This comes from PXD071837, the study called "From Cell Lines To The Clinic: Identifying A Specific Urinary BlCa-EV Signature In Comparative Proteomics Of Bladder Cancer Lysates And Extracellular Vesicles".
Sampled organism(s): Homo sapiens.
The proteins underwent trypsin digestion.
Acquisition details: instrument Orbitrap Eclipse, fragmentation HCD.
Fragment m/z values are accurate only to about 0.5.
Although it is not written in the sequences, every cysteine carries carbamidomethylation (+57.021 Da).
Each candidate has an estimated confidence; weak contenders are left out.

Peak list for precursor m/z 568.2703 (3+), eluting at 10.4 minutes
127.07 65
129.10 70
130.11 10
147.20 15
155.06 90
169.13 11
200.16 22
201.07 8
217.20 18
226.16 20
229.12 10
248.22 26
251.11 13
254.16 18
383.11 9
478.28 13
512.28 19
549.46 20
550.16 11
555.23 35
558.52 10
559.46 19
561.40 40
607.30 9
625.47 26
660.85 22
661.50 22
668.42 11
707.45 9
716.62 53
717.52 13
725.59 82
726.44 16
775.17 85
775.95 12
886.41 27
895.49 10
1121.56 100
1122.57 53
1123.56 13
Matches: {"GPVEAKPECQETETK": "99%"}
Molecular formula: C70H115N19O28S
Precursor error: +0.6 ppm
Intensity explained: 71%
Cleavages seen: 10 of 14
Protein match: Neural cell adhesion molecule 1 (NCAM1, P13591)
Labelled peaks:
1121.56,y9
155.06,b2
775.17,y13^2
725.59,y12^2
129.10,y1-H2O
127.07,a2
1122.57,y9 M+1
716.62,y12-H2O^2
561.40,y9^2
625.47,y10^2
248.22,y2
660.85,y11^2
226.16,a3
254.16,b3
147.20,y1
478.28,y4
895.49,y7
383.11,b4
607.30,y5